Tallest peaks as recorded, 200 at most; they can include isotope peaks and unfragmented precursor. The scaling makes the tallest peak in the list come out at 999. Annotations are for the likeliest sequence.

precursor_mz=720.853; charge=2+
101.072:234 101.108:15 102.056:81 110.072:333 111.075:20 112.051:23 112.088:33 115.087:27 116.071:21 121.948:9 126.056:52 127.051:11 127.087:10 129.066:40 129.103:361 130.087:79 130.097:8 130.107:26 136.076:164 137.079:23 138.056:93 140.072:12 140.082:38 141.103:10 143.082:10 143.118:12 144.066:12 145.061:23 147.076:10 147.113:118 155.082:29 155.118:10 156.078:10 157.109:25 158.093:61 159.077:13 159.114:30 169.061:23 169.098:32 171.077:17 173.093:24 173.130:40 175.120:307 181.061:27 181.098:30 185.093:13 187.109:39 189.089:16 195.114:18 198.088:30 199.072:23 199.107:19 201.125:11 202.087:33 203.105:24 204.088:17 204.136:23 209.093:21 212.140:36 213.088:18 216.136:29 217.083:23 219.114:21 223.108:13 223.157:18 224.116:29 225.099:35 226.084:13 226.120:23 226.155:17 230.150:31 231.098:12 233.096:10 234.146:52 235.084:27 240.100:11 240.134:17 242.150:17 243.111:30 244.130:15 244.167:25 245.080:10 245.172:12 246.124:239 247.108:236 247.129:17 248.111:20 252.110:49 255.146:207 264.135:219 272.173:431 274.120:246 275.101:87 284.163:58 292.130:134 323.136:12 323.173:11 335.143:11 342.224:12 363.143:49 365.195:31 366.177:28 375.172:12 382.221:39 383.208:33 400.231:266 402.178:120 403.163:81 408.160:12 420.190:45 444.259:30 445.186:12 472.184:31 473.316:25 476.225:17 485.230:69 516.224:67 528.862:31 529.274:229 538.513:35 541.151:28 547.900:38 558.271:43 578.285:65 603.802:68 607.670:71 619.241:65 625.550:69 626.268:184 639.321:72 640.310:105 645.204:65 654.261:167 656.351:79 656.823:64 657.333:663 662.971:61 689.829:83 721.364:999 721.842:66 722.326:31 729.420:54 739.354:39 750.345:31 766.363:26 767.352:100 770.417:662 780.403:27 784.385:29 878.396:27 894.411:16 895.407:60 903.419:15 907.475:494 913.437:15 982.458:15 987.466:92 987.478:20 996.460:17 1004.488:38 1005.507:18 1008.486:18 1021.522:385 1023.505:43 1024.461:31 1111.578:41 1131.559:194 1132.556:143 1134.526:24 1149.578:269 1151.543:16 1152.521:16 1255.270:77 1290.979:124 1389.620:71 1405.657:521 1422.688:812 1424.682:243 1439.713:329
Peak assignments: 175.120 y1 +R; 272.173 y2 +P; 400.231 y3 +Q; 529.274 y4 +E; 657.333 y5 +Q; 770.417 y6 +L; 907.475 y7 +H; 1021.522 y8 +N; 1149.578 y9 +Q; 656.823 y10++ +Y; 292.130 b2 +QY; 420.190 b3 +Q; 157.109 y1-H2O; 158.093 y1-NH3; 255.146 y2-NH3; 382.221 y3-H2O; 383.208 y3-NH3; 639.321 y5-H2O; 640.310 y5-NH3; 1004.488 y8-NH3; 1131.559 y9-H2O; 274.120 b2-H2O; 275.101 b2-NH3; 402.178 b3-H2O; 403.163 b3-NH3; 516.224 b4-H2O; 654.261 b5-NH3; 766.363 b6-H2O; 767.352 b6-NH3; 895.407 b7-NH3; 101.072 a1; 264.135 a2; 224.116 internal NH-CO; 226.120 internal QP; 242.150 internal LQ; 243.111 internal QN; 252.110 internal NH; 365.195 internal NHL; 102.056 immonium E; 110.072 immonium H; 112.088 immonium R-NH3; 136.076 immonium Y; 111.075 immonium H isotope; 137.079 immonium Y isotope; 1132.556 y9-H2O isotope
Rank 1: QYQNHLQEQPR (confidence 99%)
Monoisotopic mass: 1439.6906 Da | Matched intensity: 48% | Bond coverage: 10 of 10 | From protein: Myb-binding protein 1A (MYBBP1A, Q9BQG0) | Residues: 168-178 | Organism: Homo sapiens | Residues whose order the peaks leave open: none

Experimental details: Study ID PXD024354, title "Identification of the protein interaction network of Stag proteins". The sample comes from Homo sapiens. The sample: strain: HCT116 RAD21-mAID-mClover OsTIR1; material: chromatin-bound protein immunoprecipitate. Proteolytic enzyme: trypsin. Measured on Q Exactive. Fragments with a clear isotope pattern were recalculated as singly charged ions.